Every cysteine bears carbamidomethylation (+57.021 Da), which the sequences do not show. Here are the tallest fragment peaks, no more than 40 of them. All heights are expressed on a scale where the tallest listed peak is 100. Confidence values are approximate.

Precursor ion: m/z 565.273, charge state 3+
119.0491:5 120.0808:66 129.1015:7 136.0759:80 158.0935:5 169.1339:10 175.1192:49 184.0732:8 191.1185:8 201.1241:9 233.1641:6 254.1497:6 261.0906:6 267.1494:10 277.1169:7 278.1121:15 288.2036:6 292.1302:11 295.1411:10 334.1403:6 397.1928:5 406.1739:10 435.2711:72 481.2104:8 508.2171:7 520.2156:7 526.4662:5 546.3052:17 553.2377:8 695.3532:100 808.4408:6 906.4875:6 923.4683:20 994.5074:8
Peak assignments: 695.3532 is y(5), 136.0759 is immonium Y, 435.2711 is y(3), 120.0808 is immonium F, 175.1192 is y(1), 923.4683 is y(7), 546.3052 is y(4)-18, 278.1121 is b(3), 292.1302 is YQ internal, 406.1739 is b(4), 553.2377 is b(5), 994.5074 is y(8), 481.2104 is FFAD internal, 277.1169 is EF internal, 261.0906 is ME internal, 808.4408 is y(6), 288.2036 is y(2), 334.1403 is FAD internal, 158.0935 is y(1)-17
Rank 1: GGYQFFADLMEFIR (very high, 99%)
PTMs: none; Monoisotopic mass: 1692.7970 Da; Explained intensity: 82%; Protein match: Hypoxanthine phosphoribosyltransferase (NEMVEDRAFT_v1g131270, A7STM7); Organism: Nematostella vectensis; Neutral mass: 1692.797 Da; Order not shown by the fragments: G1-Y3, M10-E11

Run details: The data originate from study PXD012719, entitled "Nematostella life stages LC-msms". Material from Nematostella vectensis was analysed. The proteins were cleaved with trypsin. MS/MS acquired on Q Exactive. Note that fragments of known charge are reported as if singly charged.